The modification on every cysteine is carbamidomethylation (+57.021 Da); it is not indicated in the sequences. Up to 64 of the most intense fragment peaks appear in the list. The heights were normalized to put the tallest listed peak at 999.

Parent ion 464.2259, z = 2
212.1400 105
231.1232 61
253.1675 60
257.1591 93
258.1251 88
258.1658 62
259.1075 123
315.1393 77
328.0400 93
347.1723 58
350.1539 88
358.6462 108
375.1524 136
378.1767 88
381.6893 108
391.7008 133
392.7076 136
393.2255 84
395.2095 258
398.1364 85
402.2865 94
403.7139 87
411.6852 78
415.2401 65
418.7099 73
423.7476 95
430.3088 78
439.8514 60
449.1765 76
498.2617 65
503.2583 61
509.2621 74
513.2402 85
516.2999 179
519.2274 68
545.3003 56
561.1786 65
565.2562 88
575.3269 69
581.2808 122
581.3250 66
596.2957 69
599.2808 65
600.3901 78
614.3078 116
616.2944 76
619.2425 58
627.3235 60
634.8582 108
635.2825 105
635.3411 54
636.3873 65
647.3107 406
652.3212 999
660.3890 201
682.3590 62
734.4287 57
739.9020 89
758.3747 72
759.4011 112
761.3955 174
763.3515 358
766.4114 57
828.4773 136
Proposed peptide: FQAWYGR
Estimated probability: 95%
Alternative assignments: n/a
Modified residues: none
Elemental formula: C45H58N12O10
Theoretical neutral mass: 926.4399 Da
Precursor error: -2.8 ppm
Matched intensity: 30%
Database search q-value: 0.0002
Protein match: Poly(A) polymerase/tRNA-nucleotidyltransferase (CCNA_00413, A0A0H3C6S6)
Matched peaks:
212.1400 105 n/a
231.1232 61 n/a
253.1675 60 n/a
257.1591 93 n/a
258.1251 88 b2-18
258.1658 62 n/a
259.1075 123 b2-17
315.1393 77 n/a
328.0400 93 n/a
347.1723 58 b3
350.1539 88 n/a
358.6462 108 n/a
375.1524 136 n/a
378.1767 88 y3-17
381.6893 108 n/a
391.7008 133 n/a
392.7076 136 n/a
393.2255 84 n/a
395.2095 258 y3
398.1364 85 n/a
402.2865 94 n/a
403.7139 87 n/a
411.6852 78 n/a
415.2401 65 n/a
418.7099 73 n/a
423.7476 95 n/a
430.3088 78 n/a
439.8514 60 n/a
449.1765 76 n/a
498.2617 65 n/a
503.2583 61 n/a
509.2621 74 n/a
513.2402 85 n/a
516.2999 179 n/a
519.2274 68 n/a
545.3003 56 n/a
561.1786 65 n/a
565.2562 88 n/a
575.3269 69 n/a
581.2808 122 y4
581.3250 66 n/a
596.2957 69 n/a
599.2808 65 n/a
600.3901 78 n/a
614.3078 116 n/a
616.2944 76 n/a
619.2425 58 n/a
627.3235 60 n/a
634.8582 108 n/a
635.2825 105 y5-17
635.3411 54 n/a
636.3873 65 n/a
647.3107 406 n/a
652.3212 999 y5
660.3890 201 n/a
682.3590 62 n/a
734.4287 57 n/a
739.9020 89 n/a
758.3747 72 n/a
759.4011 112 n/a
761.3955 174 n/a
763.3515 358 y6-17
766.4114 57 n/a
828.4773 136 n/a

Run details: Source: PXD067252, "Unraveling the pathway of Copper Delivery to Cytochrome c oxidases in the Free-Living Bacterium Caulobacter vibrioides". Species sampled: Caulobacter vibrioides NA1000. Experimental condition: strain: NA1000; material: whole cells. Peptides were produced with trypsin as the protease. The instrument in this experiment was timsTOF Pro.